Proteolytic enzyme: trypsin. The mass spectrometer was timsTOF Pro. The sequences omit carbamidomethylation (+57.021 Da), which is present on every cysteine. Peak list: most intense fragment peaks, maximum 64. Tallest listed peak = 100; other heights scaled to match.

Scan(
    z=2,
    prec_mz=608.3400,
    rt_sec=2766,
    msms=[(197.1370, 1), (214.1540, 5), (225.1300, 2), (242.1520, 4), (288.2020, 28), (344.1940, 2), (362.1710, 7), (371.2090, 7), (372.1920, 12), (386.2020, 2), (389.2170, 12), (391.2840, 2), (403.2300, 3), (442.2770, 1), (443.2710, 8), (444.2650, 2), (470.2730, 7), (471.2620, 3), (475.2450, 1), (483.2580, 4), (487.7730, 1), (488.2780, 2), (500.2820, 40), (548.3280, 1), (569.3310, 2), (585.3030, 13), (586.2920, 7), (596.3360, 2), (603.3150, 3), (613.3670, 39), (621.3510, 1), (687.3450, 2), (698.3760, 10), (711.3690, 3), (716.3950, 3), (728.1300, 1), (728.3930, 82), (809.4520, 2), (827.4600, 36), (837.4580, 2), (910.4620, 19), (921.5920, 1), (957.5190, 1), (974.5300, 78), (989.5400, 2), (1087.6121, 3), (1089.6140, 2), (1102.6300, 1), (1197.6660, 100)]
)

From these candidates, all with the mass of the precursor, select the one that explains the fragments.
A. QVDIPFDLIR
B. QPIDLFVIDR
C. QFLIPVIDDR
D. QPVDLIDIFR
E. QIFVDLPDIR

The answer is QIFVDLPDIR, option E.

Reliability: secure, 99%
Fragment matches: {"728.39": "y6", "974.53": "y8", "500.28": "y4", "613.37": "y5", "827.46": "y7", "288.20": "y2", "910.46": "b8-H2O", "585.30": "b5-H2O", "389.22": "b3", "372.19": "b3-NH3", "470.27": "b4-H2O", "371.21": "b3-H2O", "362.17": "FVD internal", "586.29": "b5-NH3", "214.15": "a2", "483.26": "y4-NH3", "242.15": "b2", "471.26": "b4-NH3", "1087.61": "y9", "603.32": "b5", "716.40": "b6", "403.23": "y3", "711.37": "y6-NH3", "386.20": "y3-NH3", "809.45": "y7-H2O", "596.34": "y5-NH3", "487.77": "y8++"}